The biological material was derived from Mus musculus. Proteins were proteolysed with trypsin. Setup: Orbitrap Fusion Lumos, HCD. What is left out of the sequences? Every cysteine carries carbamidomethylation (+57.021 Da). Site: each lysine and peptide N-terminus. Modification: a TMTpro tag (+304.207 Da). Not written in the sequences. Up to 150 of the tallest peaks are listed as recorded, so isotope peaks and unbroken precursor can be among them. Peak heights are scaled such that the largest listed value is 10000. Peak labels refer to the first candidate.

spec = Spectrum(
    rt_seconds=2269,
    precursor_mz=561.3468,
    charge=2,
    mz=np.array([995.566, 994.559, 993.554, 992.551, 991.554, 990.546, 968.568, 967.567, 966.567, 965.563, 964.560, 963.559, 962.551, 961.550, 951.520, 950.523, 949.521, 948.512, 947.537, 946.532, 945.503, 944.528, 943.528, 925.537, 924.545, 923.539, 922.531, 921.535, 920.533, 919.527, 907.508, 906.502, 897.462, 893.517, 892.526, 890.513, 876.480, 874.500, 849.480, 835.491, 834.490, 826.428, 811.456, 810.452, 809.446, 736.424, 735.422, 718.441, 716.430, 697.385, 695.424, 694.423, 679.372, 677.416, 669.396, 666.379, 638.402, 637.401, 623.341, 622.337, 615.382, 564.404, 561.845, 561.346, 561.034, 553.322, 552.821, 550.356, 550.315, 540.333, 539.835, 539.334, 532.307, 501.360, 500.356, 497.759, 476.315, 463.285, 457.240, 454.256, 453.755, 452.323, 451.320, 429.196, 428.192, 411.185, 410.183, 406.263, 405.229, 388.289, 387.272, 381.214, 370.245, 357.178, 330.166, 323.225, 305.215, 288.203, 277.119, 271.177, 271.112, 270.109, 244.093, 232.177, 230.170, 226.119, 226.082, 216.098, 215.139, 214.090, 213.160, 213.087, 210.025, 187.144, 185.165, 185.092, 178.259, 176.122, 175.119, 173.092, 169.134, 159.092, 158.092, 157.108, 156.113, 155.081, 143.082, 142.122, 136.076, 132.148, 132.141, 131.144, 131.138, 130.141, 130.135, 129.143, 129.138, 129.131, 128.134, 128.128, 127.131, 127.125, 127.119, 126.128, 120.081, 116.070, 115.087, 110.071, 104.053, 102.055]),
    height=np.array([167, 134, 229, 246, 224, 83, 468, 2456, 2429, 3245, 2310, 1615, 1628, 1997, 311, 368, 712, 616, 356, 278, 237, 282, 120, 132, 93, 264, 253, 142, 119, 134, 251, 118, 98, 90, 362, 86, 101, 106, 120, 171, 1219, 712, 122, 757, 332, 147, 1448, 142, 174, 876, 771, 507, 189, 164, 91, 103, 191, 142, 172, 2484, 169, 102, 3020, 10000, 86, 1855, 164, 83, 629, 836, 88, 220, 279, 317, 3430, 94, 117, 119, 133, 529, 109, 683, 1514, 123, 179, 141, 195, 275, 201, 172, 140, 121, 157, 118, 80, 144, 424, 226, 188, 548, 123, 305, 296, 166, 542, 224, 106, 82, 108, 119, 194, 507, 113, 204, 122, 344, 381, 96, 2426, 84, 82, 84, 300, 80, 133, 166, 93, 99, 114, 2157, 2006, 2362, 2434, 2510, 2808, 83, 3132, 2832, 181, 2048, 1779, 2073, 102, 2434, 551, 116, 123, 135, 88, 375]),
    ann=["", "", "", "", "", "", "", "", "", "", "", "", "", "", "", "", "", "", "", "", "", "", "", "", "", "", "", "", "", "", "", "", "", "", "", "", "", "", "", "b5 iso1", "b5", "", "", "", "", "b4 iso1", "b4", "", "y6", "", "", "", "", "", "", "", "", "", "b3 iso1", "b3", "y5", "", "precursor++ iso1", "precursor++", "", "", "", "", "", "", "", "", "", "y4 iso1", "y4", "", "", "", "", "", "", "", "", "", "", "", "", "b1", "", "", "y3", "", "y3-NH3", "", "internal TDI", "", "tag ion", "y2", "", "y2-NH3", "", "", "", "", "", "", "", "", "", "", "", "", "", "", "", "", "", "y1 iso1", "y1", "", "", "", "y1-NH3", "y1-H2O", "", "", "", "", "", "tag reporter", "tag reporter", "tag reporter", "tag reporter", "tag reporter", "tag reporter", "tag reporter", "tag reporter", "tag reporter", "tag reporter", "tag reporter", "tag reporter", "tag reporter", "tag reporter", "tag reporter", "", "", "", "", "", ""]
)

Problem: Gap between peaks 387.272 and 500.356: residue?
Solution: A residue mass of 113.084, that of leucine or isoleucine (L/I), matches the observed gap of 113.084.

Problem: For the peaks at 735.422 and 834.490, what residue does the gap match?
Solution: The interval measures 99.068 and matches valine (V), residue mass 99.068.

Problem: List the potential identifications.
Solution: TTDIVIR [0.99]

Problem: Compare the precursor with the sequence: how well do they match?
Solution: The m/z calculates to 561.3461, so the error is +1.2 ppm.

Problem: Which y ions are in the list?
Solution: y1, y2, y3, y4, y5 and y6.

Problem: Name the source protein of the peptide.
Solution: (E3-independent) E2 ubiquitin-conjugating enzyme UBE2O (Ube2o, Q6ZPJ3), residues 650 to 656.

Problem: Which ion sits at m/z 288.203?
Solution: The ion observed at m/z 288.203 is y2. It represents the last 2 residues (IR), charge 1+.